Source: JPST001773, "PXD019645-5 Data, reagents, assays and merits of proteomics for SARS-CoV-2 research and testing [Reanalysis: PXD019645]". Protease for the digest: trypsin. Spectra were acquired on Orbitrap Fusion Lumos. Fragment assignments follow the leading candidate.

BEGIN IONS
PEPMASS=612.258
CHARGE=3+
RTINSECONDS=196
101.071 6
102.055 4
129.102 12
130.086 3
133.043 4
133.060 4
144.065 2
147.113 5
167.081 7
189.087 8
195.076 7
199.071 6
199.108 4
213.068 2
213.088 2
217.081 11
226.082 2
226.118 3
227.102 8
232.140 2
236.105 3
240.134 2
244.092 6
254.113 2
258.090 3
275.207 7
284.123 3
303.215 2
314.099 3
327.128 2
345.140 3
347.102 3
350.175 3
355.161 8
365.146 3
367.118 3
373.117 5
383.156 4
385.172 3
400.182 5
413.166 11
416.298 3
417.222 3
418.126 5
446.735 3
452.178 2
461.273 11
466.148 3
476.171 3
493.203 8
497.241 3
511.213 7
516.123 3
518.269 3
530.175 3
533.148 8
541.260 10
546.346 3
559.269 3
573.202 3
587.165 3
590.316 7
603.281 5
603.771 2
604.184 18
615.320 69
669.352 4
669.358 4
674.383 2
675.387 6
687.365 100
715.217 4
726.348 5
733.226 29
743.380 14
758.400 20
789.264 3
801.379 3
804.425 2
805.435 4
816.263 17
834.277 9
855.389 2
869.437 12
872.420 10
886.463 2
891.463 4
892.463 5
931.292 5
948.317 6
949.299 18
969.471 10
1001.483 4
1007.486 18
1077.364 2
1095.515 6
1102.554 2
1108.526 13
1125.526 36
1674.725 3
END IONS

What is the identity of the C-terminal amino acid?
Lysine, i.e. K.

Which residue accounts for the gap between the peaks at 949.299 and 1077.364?
With a residue mass of 128.059, glutamine (Q) matches the gap of 128.065.

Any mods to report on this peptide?
Yes, report carbamidomethylation on C1 and carbamidomethylation on C3.

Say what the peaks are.
101.07 is imm Q; 102.06 is imm E; 129.10 is y1-H2O+; 130.09 is y1-NH3+; 133.04 is a1+; 147.11 is y1+; 258.09 is b2+; 275.21 is y2+; 284.12 is internal PEG; 327.13 is internal TDQ-H2O; 345.14 is internal TDQ; 347.10 is internal C(+57.02)DA; 355.16 is internal APEG; 373.12 is internal PC(+57.02)D; 413.17 is internal PEGE; 418.13 is b3+; 461.27 is y4+; 533.15 is b4+; 541.26 is internal PEGEK; 590.32 is y5+; 604.18 is b5+; 669.36 is y6-H2O+; 687.37 is y6+; 715.22 is b6-H2O+; 733.23 is b6+; 758.40 is y7+; 816.26 is b7-H2O+; 834.28 is b7+; 869.44 is y8-NH3+; 886.46 is y8+; 931.29 is b8-H2O+; 949.30 is b8+; 1001.48 is y9+; 1077.36 is b9+; 1674.73 is y15+

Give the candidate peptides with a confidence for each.
C(+57.02)PC(+57.02)DAETDQAPEGEKK
Confidence: high, 99%
Could also be: none close

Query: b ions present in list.
b2, b3, b4, b5, b6, b7, b8 and b9.

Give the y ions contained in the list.
y1, y2, y4, y5, y6, y7, y8, y9 and y15.

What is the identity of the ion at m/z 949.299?
Peak m/z 949.299 -> b8+: the first 8 residues (CPCDAETD), charge 1+.

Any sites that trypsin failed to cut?
Missed cleavages: 1; C-terminal to K15.